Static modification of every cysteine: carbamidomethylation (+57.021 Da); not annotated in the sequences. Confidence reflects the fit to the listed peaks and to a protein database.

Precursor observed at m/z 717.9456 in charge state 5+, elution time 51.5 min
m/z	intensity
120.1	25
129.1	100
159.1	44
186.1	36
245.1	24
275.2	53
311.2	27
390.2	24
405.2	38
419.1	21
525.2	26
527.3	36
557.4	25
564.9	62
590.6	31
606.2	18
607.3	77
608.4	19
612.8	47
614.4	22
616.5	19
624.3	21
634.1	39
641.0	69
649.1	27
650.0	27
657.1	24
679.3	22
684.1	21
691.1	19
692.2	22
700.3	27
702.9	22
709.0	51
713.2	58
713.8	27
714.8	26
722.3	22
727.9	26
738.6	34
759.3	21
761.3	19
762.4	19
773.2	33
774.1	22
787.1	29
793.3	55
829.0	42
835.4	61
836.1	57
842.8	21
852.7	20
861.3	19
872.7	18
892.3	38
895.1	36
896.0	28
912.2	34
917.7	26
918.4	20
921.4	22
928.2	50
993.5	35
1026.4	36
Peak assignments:
129.1	a1 or y1-H2O
564.9	b10++
835.4	y15++
275.2	y3
928.2	y17++
159.1	immonium W
895.1	b16++
1026.4	y9
527.3	b4
738.6	b7 or b20+++
787.1	y14++ or y21+++
120.1	immonium F
390.2	y4
679.3	y6
614.4	b11++
624.3	b5
Hits:
1) RQNKPGGVMCVSCAWGKPAKPHIAEFCEN(+0.98)GAK	0.90
Chemical formula: C153H241N47O45S4 | Theoretical neutral mass: 3584.6898 Da | Share of listed intensity explained: 31% | Cleavages seen: 11 of 31 | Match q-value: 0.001 | Order taken from the database: R1-K4, G6-C10, S12-W15, P18-I23, A24-F26, C27-E28, G30-K32

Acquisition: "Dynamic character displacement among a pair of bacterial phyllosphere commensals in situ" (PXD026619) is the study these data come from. The study's record names Rhizobium sp. Leaf68 and Sphingomonas sp. Leaf257. Cell pellets lysed in urea with sonication, reduced, alkylated, trypsin digested, C18 desalted; analysed by nanoUPLC on Orbitrap Fusion Tribrid, 3% ACN/0.1% FA resolubilization. Proteins were digested with trypsin. Spectra from Orbitrap Fusion, fragmentation method HCD. Fragment m/z values are accurate only to about 0.5.